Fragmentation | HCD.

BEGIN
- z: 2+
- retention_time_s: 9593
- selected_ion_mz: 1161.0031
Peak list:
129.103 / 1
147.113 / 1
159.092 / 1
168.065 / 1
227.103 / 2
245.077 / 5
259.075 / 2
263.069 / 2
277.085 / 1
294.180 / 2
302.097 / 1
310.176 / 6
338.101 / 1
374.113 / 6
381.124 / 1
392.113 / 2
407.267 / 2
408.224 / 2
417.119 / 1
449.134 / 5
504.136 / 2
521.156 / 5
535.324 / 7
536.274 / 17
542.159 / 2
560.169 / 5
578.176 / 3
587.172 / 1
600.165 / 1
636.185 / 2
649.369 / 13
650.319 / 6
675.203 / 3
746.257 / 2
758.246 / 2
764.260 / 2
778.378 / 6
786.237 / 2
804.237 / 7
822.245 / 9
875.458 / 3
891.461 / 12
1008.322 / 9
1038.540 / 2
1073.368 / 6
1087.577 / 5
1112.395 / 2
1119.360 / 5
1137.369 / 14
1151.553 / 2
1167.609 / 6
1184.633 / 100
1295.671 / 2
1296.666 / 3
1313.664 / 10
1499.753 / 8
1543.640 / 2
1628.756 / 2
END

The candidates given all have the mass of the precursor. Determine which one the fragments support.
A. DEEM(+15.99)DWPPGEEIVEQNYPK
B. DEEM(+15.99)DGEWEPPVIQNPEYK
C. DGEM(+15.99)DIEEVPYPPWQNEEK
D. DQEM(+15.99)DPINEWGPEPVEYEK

The answer is DEEM(+15.99)DGEWEPPVIQNPEYK, option B. Matches among the b and y ions: 10 for A, 18 for B, 3 for C and 1 for D.

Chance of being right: 99%
Assignments: y10 1184.633 | y4 536.274 | b9 1137.369 | internal PPVIQN 649.369 | y7 891.461 | y11 1313.664 | b7 822.245 | b8 1008.322 | y12 1499.753 | internal PPVIQ 535.324 | b7-H2O 804.237 | y6 778.378 | b9-CH4SO 1073.368 | b3 374.113 | y10-NH3 1167.609 | y5 650.319 | y2 310.176 | y9 1087.577 | b4 521.156 | b2 245.077 | internal EM(+15.99)DG 449.134 | b9-H2O 1119.360 | b6-H2O 675.203 | y11-NH3 1296.666 | b7-CH4SO 758.246 | internal EM(+15.99)D 392.113 | internal PPV 294.180 | internal EM(+15.99)-H2O 259.075 | b5 636.185 | y11-H2O 1295.671 | internal PPVI 407.267 | b13 1543.640 | internal EP 227.103 | internal M(+15.99)D 263.069 | y1-H2O 129.103 | y1 147.113 | internal DGE 302.097 | internal EM(+15.99) 277.085 | Imm-W 159.092